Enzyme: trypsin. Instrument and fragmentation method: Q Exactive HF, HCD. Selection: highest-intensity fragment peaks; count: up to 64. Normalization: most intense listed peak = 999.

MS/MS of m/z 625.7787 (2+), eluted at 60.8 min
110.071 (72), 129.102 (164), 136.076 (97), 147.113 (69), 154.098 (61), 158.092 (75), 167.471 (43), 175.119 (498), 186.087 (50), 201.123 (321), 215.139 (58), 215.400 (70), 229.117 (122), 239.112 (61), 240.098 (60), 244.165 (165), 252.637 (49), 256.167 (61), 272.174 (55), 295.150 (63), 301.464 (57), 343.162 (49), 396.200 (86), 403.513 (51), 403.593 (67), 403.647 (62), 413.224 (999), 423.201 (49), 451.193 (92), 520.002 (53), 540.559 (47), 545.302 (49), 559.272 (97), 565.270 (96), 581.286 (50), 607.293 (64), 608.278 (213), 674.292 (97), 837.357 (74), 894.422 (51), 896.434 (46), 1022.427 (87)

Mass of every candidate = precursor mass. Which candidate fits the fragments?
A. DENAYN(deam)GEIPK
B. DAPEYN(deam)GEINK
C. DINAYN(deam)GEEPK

DINAYN(deam)GEEPK, choice C. The counts of b and y ions that match are 2 for A, 1 for B and 8 for C.

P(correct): 0.98
Matched peaks:
201.123,a2
244.165,y2
129.102,y1-H2O
229.117,b2
136.076,Imm-Y
559.272,y5
674.292,y6
1022.427,y9
837.357,y7
147.113,y1
343.162,b3